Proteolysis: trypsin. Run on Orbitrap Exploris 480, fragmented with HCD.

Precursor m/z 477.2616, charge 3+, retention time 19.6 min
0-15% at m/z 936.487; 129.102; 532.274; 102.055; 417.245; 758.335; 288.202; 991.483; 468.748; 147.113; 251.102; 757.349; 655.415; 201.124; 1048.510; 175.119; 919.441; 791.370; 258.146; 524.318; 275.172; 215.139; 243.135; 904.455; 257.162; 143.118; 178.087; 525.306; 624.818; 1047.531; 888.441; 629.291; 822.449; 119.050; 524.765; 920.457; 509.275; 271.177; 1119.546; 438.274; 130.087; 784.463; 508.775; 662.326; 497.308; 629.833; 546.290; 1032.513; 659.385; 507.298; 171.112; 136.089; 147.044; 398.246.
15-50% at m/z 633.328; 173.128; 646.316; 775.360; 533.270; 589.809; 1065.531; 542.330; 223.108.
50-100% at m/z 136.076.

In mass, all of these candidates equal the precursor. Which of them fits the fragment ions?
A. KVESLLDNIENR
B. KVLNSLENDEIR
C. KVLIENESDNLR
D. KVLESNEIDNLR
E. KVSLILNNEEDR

B: KVLNSLENDEIR. Tally of matched b and y ions: 1 for A, 10 for B, 2 for C, 2 for D and 1 for E.

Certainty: 99%
What each peak is: imm(E) 102.055, y2-NH3 2+ 136.089, y1 175.119, y2-NH3 271.177, y2 288.202, y3 417.245, b4-NH3 438.274, b5-H2O 524.318, b5-NH3 525.306, y4 532.274, b5 542.330, y5-NH3 629.291, y5 646.316, b6 655.415, y6-H2O 757.349, y6-NH3 758.335, y6 775.360, b7 784.463, y7 888.441